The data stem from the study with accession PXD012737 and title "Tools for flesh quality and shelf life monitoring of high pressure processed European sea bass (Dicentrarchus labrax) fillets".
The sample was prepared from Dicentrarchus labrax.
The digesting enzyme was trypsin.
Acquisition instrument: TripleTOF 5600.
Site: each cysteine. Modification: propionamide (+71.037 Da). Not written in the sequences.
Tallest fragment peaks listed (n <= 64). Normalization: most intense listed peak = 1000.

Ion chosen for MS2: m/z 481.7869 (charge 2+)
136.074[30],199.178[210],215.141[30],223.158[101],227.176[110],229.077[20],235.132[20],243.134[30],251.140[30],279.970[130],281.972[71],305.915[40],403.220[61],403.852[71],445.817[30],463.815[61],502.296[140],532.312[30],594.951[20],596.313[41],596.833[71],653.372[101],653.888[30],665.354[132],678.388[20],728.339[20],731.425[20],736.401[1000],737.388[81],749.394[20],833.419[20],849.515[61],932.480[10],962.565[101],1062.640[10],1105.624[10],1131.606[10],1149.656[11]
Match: IIAYVVER - fairly high, 85%; another sequence or form - very low, 15%
PTMs: none
Error: -0.4 ppm
Cleavages seen: 3 of 7
Residues whose order the peaks leave open: V5-R8
Peak assignments: Y immonium (136.074), a2 (199.178), b2 (227.176), y4 (502.296), y5 (665.354), y6 (736.401), p (962.565)